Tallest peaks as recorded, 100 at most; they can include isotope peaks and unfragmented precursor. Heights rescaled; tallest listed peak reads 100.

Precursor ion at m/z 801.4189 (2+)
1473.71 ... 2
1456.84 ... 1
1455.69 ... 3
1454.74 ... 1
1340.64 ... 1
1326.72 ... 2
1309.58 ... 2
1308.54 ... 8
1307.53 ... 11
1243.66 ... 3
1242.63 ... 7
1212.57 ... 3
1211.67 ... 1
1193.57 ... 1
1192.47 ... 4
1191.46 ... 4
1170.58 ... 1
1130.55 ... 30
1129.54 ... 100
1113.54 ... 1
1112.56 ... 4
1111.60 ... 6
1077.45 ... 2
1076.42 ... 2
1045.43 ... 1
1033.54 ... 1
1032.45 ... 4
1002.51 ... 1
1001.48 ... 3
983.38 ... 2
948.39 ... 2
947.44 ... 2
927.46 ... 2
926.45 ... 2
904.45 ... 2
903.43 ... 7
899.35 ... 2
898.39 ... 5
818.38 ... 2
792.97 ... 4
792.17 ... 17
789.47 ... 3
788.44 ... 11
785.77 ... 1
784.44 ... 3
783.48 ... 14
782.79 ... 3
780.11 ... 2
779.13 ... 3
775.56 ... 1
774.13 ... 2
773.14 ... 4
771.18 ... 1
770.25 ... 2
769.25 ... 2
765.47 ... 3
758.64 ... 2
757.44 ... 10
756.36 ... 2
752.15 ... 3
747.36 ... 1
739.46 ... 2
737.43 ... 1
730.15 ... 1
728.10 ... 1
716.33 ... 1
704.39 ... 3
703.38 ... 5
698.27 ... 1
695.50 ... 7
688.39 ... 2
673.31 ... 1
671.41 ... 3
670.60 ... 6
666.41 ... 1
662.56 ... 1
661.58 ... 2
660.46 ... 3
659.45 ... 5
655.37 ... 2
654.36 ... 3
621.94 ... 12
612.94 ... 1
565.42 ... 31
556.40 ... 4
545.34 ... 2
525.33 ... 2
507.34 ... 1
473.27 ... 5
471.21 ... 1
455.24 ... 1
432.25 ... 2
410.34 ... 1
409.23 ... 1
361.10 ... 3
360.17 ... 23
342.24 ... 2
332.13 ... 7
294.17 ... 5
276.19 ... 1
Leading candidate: (ac)-GLFLPEDENLREK
Estimated confidence: 85%
Alternatives: none of these, 15%
Elemental formula: C71H112N18O24; Calculated monoisotopic mass: 1600.8097 Da; Mass error: +8.5 ppm; Explained intensity: 59%; Cleavages seen: 9 of 12; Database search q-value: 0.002; Precursor neutral mass: 1600.823 Da
Peak labels: a3 (332.13), b3 (360.17), b3 13C (361.10), b4 (473.27), y9++ (565.42), y10++ (621.94), y5 (659.45), y11++ (695.50), y6 (788.44), y6 13C (789.47), precursor-H2O++ (792.17), y7 (903.43), y7 13C (904.45), y8 (1032.45), y8 13C (1033.54), y9-H2O (1111.60), y9 (1129.54), y9 13C (1130.55), y10 (1242.63), y10 13C (1243.66), b11 (1326.72), b12 (1455.69), b12 13C (1456.84)

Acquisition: Sample details: run type: standard; material: synthetic tryptic peptide pool. MS2 spectra: CID, acquired on Orbitrap Fusion ETD. Low-resolution MS/MS; allow 0.5 m/z on fragment masses. Sample: chemically synthesised peptides.